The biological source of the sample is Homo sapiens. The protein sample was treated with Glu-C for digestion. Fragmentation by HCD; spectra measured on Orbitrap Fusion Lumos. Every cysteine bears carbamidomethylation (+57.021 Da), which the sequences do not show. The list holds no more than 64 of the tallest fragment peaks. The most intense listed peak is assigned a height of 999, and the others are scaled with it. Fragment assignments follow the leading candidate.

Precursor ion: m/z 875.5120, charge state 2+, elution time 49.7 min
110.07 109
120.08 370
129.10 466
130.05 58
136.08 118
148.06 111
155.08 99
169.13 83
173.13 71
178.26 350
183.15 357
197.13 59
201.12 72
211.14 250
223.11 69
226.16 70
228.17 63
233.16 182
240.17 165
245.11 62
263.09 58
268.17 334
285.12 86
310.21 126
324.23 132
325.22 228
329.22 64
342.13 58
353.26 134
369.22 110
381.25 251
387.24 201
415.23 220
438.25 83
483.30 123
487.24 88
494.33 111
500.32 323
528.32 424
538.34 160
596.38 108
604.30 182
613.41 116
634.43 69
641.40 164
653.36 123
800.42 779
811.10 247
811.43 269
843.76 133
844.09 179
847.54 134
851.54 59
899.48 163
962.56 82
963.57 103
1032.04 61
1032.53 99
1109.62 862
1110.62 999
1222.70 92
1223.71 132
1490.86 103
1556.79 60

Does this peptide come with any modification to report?
No, none to report.

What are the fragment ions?
120.08	imm. F
130.05	y(1)-H2O
148.06	y(1)
233.16	a(2)
263.09	y(2)
268.17	int. GPI
310.21	int. PIV
324.23	int. PIL
325.22	int. PVK
381.25	int. GPIL
387.24	a(4)
415.23	b(4)
500.32	a(5)
528.32	b(5)
538.34	int. PVKNV
604.30	y(5)
613.41	a(6)
634.43	int. PIVPVK
641.40	b(6)
653.36	int. PVKNVD
800.42	y(7)
851.54	b(8)
899.48	y(8)
1109.62	y(10)
1110.62	y(10) isotope
1222.70	y(11)
1223.71	y(11) isotope

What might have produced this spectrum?
IFGPILPIVPVKNVDE 0.99

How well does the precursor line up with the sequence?
Theoretical m/z 875.5111; mass error +1.0 ppm.

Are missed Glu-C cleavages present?
Count: 0.

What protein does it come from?
Aldehyde dehydrogenase family 3 member A2 (ALDH3A2, P51648), residues 332 to 347.